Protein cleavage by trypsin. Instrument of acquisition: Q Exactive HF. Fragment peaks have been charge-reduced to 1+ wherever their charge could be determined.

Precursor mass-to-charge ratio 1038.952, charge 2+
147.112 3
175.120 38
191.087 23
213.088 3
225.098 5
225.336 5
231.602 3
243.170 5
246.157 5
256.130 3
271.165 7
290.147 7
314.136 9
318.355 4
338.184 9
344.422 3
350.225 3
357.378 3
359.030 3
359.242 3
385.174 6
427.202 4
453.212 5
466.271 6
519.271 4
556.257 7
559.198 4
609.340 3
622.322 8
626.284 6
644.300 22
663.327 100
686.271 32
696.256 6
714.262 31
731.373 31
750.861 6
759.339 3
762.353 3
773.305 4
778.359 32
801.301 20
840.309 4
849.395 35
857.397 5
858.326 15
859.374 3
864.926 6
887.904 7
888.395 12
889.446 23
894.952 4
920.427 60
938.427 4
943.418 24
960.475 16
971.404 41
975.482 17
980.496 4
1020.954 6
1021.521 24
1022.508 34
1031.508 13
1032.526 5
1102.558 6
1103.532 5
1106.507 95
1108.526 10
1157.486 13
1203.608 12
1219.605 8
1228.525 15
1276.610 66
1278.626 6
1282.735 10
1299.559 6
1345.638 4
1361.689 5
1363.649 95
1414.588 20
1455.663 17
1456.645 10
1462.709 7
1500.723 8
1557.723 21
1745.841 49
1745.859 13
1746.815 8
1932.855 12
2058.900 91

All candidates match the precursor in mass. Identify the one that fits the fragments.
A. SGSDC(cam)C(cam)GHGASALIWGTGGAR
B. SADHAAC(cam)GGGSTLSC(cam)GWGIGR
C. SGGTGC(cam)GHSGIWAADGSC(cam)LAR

Pick C, SGGTGC(cam)GHSGIWAADGSC(cam)LAR.

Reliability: high, 99%
Assignments:
mz,ion
175.12,y1
246.16,y2
359.24,y3
519.27,y4
663.33,y6
778.36,y7
849.40,y8
920.43,y9
1106.51,y10
1219.61,y11
1276.61,y12
1363.65,y13
1500.72,y14
750.86,y14^2+
1557.72,y15
859.37,y16^2+
887.90,y17^2+
938.43,y18^2+
1932.86,y19
714.26,b8
801.30,b9
858.33,b10
971.40,b11
1157.49,b12
1228.53,b13
1299.56,b14
1414.59,b15
1345.64,y13-18
559.20,b7-18
696.26,b8-18
840.31,b10-18
686.27,a8
773.31,a9
225.10,HS internal